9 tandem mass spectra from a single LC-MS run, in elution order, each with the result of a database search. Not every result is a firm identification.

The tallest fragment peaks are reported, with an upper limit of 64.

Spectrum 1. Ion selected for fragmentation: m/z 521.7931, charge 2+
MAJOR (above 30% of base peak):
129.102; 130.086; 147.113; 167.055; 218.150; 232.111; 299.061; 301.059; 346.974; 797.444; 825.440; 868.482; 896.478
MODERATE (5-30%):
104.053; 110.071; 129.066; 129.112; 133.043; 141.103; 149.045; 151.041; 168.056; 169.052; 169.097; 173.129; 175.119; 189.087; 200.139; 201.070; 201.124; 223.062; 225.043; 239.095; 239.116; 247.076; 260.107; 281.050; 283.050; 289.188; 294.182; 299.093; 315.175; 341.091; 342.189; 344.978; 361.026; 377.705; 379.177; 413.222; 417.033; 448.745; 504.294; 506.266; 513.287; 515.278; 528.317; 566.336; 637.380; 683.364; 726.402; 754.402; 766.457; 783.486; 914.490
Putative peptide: C(+57.02)VVRPAAAAK, probability 0.99
Mods: carbamidomethylation on C1
Chemical formula: C44H79N15O12S
Theoretical neutral mass: 1041.5753 Da
Share of listed intensity explained: 56%
Bonds covered: 6 of 9
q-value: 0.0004
Organism: Salmo salar
Order not fixed by the main ion series: C1-V2, V3-R4, P5-A6
Ion assignments:
129.102	y1-H2O
130.086	y1-NH3
133.043	a1
141.103	PA-CO internal
147.113	y1
169.097	PA internal
200.139	y2-H2O
201.124	y2-NH3
218.150	y2
232.111	a2
260.107	b2
289.188	y3
342.189	b6++
377.705	b7++
413.222	b8++
448.745	b9++
513.287	p-NH3++
515.278	b4
528.317	y6
683.364	b6
754.402	b7
766.457	y8-NH3
783.486	y8
797.444	a8
825.440	b8
868.482	a9
896.478	b9

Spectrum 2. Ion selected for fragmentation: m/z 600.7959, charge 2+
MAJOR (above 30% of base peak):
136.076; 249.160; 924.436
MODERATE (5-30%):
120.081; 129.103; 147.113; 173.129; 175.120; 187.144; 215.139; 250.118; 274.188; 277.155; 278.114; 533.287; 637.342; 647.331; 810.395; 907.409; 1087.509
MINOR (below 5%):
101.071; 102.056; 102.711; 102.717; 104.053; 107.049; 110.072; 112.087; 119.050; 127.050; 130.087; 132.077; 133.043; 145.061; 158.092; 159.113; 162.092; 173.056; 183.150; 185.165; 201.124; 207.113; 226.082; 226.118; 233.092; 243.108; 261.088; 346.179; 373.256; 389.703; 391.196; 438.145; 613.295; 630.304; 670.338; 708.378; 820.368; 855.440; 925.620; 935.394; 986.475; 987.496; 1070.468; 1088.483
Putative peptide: LYNYNC(+57.02)VVR, probability 0.99
Mods: carbamidomethylation on C6
Chemical formula: C53H81N15O15S
Theoretical neutral mass: 1199.5757 Da
Share of listed intensity explained: 68%
Bonds covered: 8 of 8
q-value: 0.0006
Organism: Salmo salar
Order not fixed by the main ion series: none
Ion assignments:
112.087	imm R-NH3
133.043	imm C(cam)
136.076	imm Y
158.092	y1-NH3
175.120	y1
249.160	a2
250.118	YN-CO internal
274.188	y2
277.155	b2
278.114	YN internal
373.256	y3
391.196	b3
438.145	YNC(+57.02) internal
533.287	y4
630.304	y5-NH3
647.331	y5
810.395	y6
907.409	y7-NH3
924.436	y7
1070.468	y8-NH3
1087.509	y8

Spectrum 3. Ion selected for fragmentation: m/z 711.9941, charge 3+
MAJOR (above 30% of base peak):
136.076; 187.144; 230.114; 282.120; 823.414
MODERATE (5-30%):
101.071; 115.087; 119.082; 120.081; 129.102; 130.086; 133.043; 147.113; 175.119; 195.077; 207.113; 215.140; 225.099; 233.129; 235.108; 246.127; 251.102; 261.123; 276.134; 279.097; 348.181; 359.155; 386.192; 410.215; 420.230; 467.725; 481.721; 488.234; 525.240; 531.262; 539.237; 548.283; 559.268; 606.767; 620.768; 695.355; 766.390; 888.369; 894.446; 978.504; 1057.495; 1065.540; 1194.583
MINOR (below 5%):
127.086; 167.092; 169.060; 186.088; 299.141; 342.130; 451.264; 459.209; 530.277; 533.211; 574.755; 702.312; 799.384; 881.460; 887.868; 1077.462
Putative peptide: SH(+57.02)KEPYYDYAGAFQC(+57.02)LK, probability 0.45 / SHK(+57.02)EPYYDYAGAFQC(+57.02)LK, probability 0.15 / (+57.02)-SHKEPYYDYAGAFQC(+57.02)LK, probability 0.10 / anything else, probability 0.30
The doubt is over which residue is modified.
Ion assignments (top candidate):
101.071	imm Q
120.081	imm F
129.102	y1-H2O
130.086	y1-NH3
133.043	imm C(cam)
136.076	imm Y
147.113	y1
207.113	YA-CO internal
235.108	YA internal
251.102	YD-CO internal
261.123	b4-H2O++
276.134	FQ internal
279.097	YD internal
282.120	b2
348.181	y5++
410.215	b3
420.230	y3
481.721	b7++
530.277	y4-H2O
531.262	y4-NH3
539.237	b8++
548.283	y4
620.768	b9++
695.355	y5
766.390	y6
799.384	b6
823.414	y7
894.446	y8
1077.462	b8

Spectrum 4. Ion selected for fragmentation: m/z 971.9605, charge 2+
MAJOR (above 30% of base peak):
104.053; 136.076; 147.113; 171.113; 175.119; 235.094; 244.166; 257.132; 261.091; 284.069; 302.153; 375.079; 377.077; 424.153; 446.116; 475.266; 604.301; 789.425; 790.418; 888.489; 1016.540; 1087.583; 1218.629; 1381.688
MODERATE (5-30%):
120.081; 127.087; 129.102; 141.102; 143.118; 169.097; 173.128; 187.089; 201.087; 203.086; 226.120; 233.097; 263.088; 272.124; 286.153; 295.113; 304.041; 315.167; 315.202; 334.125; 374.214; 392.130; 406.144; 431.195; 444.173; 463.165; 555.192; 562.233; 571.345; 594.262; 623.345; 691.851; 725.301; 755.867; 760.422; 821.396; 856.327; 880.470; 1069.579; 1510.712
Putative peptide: VAMMEYMAQVK(+57.02)ETAQR, probability 0.75 / anything else, probability 0.25
Ion assignments:
104.053	imm M
136.076	imm Y
143.118	a2
171.113	b2
175.119	y1
203.086	AM internal
233.097	ME-CO internal
235.094	MM-CO internal
261.091	ME internal
263.088	MM internal
286.153	y2-NH3
295.113	YM internal
302.153	b3
315.167	K(+57.02)E internal
334.125	AMM internal
374.214	y3
392.130	MME internal
406.144	MEY-H2O internal
424.153	MEY internal
463.165	AMME internal
475.266	y4
555.192	MMEY internal
562.233	b5
604.301	y5
725.301	b6
755.867	y12++
789.425	y6
821.396	y13++
856.327	b7
888.489	y7
1016.540	y8
1069.579	y9-H2O
1087.583	y9
1218.629	y10
1381.688	y11
1510.712	y12

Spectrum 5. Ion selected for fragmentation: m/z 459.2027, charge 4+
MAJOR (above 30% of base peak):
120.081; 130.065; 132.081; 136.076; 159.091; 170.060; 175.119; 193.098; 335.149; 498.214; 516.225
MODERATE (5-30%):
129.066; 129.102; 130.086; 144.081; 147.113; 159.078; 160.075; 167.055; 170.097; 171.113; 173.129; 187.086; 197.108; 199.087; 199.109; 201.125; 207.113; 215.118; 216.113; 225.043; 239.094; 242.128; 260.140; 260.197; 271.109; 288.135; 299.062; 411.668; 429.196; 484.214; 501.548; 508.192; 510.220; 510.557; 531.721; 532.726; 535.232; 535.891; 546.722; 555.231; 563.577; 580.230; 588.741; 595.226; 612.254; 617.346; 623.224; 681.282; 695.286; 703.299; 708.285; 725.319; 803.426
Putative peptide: WTPTATNGLELNYC(+57.02)R with a calcium ion in place of two protons (+37.947 Da) (unlocalised), probability 0.90
Ion assignments:
136.076	imm Y
159.091	imm W
175.119	y1
260.140	a2
288.135	b2
335.149	y2
498.214	y3
531.721	y8++
580.230	y9-NH3++
588.741	y9++
595.226	y4-NH3
612.254	y4
725.319	y12++

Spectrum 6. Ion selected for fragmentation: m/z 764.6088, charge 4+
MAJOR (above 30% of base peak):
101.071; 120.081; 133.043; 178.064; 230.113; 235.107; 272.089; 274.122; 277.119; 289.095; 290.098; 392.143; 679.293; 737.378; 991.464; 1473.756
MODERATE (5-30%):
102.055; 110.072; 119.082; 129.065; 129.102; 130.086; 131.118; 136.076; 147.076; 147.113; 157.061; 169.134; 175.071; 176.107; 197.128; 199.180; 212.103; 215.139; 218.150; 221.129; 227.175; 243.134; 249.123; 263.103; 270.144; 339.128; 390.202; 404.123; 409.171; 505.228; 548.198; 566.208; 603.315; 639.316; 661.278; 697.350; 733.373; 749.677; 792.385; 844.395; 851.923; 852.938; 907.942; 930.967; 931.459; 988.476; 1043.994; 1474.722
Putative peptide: SSDFELLC(+57.02)QDGTTQPVTK(+57.02)FSEC(+57.02)HLAK, probability 0.75 / anything else, probability 0.25
Ion assignments:
101.071	imm Q
102.055	imm E
110.072	imm H
120.081	imm F
129.102	y1-H2O
130.086	y1-NH3
133.043	imm C(cam)
147.076	a2
147.113	y1
157.061	b2-H2O
169.134	PV-CO internal
175.071	b2
197.128	PV internal
199.180	LL-CO internal
212.103	TQ-H2O internal
215.139	EL-CO internal
218.150	y2
227.175	LL internal
230.113	TQ internal
235.107	FS internal
243.134	EL internal
249.123	FE-CO internal
263.103	DF internal
272.089	b3-H2O
274.122	LC(+57.02) internal
277.119	FE internal
289.095	C(+57.02)Q internal
290.098	b3
390.202	FEL internal
392.143	DFE internal
404.123	C(+57.02)QD internal
505.228	DFEL internal
548.198	b5-H2O
566.208	b5
639.316	y10++
661.278	b6-H2O
679.293	b6
737.378	y12++
792.385	b7
844.395	y7
851.923	y14++
930.967	y16++
988.476	y17++
991.464	y8
1043.994	y18-NH3++
1473.756	y12

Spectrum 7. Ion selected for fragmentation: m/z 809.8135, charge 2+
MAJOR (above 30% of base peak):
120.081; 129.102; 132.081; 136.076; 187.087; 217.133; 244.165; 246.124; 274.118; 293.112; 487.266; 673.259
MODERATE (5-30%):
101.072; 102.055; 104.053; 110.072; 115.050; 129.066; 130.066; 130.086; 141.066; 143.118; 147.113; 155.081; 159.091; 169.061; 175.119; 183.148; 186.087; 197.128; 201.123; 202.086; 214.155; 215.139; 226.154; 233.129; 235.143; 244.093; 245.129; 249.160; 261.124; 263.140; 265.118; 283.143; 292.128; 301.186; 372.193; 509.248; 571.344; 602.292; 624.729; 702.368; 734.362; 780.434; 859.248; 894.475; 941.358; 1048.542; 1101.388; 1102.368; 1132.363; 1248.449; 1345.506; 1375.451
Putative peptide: SWPFC(+57.02)SDDDWGPK with a sodium ion in place of a proton (+21.982 Da) (unlocalised), probability 0.90
Organism: Salmo salar
Ion assignments:
120.081	imm F
129.102	y1-H2O
130.086	y1-NH3
147.113	y1
155.081	GP internal
159.091	imm W
217.133	PF-CO internal
226.154	y2-H2O
244.165	y2
245.129	PF internal
246.124	a2
274.118	b2
301.186	y3
487.266	y4
602.292	y5
624.729	y10++
673.259	y11++
941.358	y8
1101.388	y9
1132.363	b9
1248.449	y10
1345.506	y11
1375.451	b11

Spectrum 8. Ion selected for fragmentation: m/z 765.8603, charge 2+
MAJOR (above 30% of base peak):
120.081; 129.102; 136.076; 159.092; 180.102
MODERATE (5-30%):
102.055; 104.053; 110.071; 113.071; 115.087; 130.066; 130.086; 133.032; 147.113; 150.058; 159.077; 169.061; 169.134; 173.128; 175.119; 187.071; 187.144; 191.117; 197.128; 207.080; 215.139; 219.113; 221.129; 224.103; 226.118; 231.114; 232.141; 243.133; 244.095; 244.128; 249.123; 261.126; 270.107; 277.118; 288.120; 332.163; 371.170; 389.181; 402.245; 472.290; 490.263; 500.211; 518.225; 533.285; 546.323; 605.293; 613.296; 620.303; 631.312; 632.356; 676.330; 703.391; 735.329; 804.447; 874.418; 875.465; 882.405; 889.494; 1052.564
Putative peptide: EGTFTLFDKVDAGM, probability 0.99
Mods: none
Chemical formula: C68H103N15O23S
Theoretical neutral mass: 1529.7072 Da
Share of listed intensity explained: 31%
Bonds covered: 7 of 13
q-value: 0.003
Organism: Salmo salar
Order not fixed by the main ion series: E1-G2, F4-L6, K9-A12
Ion assignments:
102.055	a1
104.053	imm M
120.081	imm F
150.058	y1
159.077	a2
169.061	b2-H2O
187.071	b2
207.080	y2
270.107	b3-H2O
288.120	b3
490.263	FDKV internal
518.225	b5-H2O
613.296	y11-H2O++
620.303	y6
631.312	b6-H2O
735.329	y7
882.405	y8

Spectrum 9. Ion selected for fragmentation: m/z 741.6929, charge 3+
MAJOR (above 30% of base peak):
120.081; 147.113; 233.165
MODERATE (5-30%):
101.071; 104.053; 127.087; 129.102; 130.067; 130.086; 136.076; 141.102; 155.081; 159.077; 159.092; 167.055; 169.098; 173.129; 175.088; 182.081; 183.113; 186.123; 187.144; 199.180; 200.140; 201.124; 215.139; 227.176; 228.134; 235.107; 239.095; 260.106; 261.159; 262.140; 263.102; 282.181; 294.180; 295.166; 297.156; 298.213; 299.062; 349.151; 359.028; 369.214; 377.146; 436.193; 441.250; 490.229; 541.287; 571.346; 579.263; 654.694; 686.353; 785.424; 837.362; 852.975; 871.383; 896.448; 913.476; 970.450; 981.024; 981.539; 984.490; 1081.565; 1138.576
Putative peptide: GDH(+57.02)LWNGFTGPAQVSSAFFK, probability 0.25 / (+57.02)-GDHLWNGFTGPAQVSSAFFK, probability 0.10 / anything else, probability 0.65
The doubt is over which residue is modified.
Ion assignments (top candidate):
101.071	imm Q
120.081	imm F
129.102	y1-H2O
130.086	y1-NH3
147.113	y1
159.092	imm W
294.180	y2
297.156	PAQ internal
441.250	y3
541.287	y10++
686.353	y6
785.424	y7
837.362	b7
896.448	y8-NH3
913.476	y8
1081.565	y10
1138.576	y11

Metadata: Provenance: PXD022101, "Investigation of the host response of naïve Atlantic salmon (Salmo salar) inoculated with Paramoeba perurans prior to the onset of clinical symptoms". Species: Salmo salar. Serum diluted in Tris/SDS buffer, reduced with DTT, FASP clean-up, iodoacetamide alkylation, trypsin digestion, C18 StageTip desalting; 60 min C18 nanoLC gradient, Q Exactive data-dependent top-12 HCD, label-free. Recorded for this sample: material: blood serum. Cleaved with trypsin. The mass spectrometer used was Q Exactive, with HCD as the fragmentation method.